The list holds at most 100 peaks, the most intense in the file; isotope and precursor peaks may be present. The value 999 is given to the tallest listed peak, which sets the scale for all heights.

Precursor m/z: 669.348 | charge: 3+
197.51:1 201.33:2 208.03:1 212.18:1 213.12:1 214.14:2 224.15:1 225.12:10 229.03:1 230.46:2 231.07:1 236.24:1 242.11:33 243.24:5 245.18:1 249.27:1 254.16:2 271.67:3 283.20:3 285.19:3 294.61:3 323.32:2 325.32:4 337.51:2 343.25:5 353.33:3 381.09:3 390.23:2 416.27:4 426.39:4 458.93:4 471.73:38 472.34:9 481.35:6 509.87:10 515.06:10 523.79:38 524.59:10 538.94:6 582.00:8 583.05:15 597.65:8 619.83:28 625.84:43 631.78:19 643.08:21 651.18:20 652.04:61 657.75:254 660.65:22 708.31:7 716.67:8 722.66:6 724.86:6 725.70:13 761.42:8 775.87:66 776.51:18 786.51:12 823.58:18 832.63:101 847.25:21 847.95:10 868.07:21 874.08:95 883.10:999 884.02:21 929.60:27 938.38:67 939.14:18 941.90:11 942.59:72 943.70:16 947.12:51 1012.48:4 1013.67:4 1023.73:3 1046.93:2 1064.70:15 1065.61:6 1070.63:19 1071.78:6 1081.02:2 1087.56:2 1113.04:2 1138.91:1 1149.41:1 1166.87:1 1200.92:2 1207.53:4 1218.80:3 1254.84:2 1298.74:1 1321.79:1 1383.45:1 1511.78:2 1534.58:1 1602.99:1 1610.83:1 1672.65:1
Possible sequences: {"IQTLTELHGAPGFEEEVK[+8.0142]": "fairly high, 90%"}
Molecular formula: C83[13C]6H140N20[15N]2O30
Calculated monoisotopic mass: 2005.0248 Da
Intensity explained: 65%
Backbone bonds with an ion: 5 of 17
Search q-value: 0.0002
Residues the ladder does not order: T5-A10, P11-K18
Fragment ions:
y8	942.59
y8^2	471.73
y14^2	775.87
y15^2	832.63
y16^2	883.10
y17^2	947.12
b2	242.11
y12-H2O^2	652.04
y16-H2O^2	874.08
y17-H2O^3	625.84
b10-H2O^2	523.79
b16-H2O^2	868.07
y8+i	943.70

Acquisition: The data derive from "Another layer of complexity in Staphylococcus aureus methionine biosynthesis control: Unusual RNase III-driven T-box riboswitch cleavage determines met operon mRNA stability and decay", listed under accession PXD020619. Derived from Staphylococcus aureus subsp. aureus str. Newman. Digestion protease: trypsin. Expect fragment mass errors of up to 0.5 m/z.